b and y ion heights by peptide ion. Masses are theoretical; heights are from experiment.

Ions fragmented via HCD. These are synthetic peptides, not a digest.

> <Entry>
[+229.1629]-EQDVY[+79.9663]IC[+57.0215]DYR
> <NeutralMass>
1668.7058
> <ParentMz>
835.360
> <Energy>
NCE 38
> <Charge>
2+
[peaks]
338.182,1000 y2
602.298,280 b3
175.119,190 y1
359.213,180 b1
701.367,150 b4
944.396,100 b5
487.271,80 b2
1332.538,80 b8
1068.422,60 y7
613.240,30 y4
1057.480,30 b6
453.209,20 y3
1495.601,20 b9
969.354,10 y6

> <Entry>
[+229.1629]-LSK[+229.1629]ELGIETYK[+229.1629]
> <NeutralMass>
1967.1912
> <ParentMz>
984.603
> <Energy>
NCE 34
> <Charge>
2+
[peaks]
916.587,1000 b4
376.276,930 y1
1086.692,790 b6
640.387,650 y3
939.535,650 y6
1328.819,570 b8
539.339,510 y2
1052.619,500 y7
1029.671,490 b5
769.429,480 y4
1199.776,470 b7
343.254,460 b1
787.544,420 b3
813.479,350 y10^2
1429.867,290 b9
430.286,240 b2
1181.661,230 y8
664.913,220 b8^2
1592.930,220 b10
1625.951,210 y10
882.513,180 y5
715.437,140 b9^2
543.850,130 b6^2
769.963,100 y9^2
1538.919,100 y9
600.392,80 b7^2
515.339,50 b5^2
796.969,50 b10^2

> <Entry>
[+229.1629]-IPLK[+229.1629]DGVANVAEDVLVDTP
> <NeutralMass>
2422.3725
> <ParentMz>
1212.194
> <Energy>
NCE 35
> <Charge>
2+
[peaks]
891.014,1000 b13^2
940.548,390 b14^2
343.254,270 b1
733.461,200 b10^2
683.927,180 b9^2
997.090,160 b15^2
768.979,140 b11^2
833.501,110 b12^2
1025.676,70 b5
1104.138,60 b17^2
116.071,20 y1
217.118,20 y2
1046.625,20 b16^2
1181.766,20 b7
1252.803,20 b8
1366.846,20 b9
1465.914,20 b10
910.649,10 b4

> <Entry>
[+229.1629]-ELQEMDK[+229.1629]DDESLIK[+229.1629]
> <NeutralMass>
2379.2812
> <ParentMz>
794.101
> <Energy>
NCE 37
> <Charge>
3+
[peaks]
376.276,1000 y1
781.892,690 b9^2
703.419,590 y8^2
359.213,520 b1
975.465,480 b6
818.518,350 y5
889.930,340 b11^2
729.398,330 b4
472.297,320 b2
489.360,320 y2
933.545,310 y6
946.472,300 b12^2
724.379,290 b8^2
689.476,280 y4
600.355,250 b3
846.414,220 b10^2
1011.545,200 y13^2
1003.014,140 b13^2
602.444,130 y3
826.453,120 y10^2
860.439,100 b5
1048.572,100 y7
890.974,90 y11^2
666.865,70 b7^2
760.932,50 y9^2

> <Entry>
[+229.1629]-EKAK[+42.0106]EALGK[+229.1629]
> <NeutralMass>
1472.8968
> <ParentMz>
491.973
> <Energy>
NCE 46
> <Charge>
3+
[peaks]
433.297,1000 y2
376.276,400 y1
546.381,360 y3
487.308,340 b2
558.345,190 b3
617.418,190 y4
728.450,110 b4
746.461,70 y5
857.493,40 b5
464.769,30 b6^2

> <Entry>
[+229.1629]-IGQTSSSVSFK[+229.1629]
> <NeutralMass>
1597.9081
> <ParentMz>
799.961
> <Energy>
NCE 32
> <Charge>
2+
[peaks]
343.254,1000 b1
610.376,870 y3
1256.668,850 y10
376.276,830 y1
528.334,580 b3
523.344,440 y2
1071.588,420 y8
970.541,400 y7
890.478,380 b7
989.547,380 b8
400.276,370 b2
629.382,340 b4
1076.578,310 b9
883.509,290 y6
796.477,270 y5
716.414,250 b5
709.445,230 y4
803.446,210 b6
1223.647,160 b10
1199.647,120 y9

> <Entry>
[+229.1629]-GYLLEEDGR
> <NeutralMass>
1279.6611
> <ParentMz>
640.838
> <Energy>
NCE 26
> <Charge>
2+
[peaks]
232.140,1000 y2
1049.535,750 b7
805.466,160 b5
934.508,130 b6
347.167,120 y3
476.210,110 y4
676.423,100 b4
563.339,90 b3
450.255,60 b2
175.119,40 y1
718.337,40 y6
831.421,40 y7
1106.557,40 b8
287.192,30 b1
605.253,20 y5
994.484,20 y8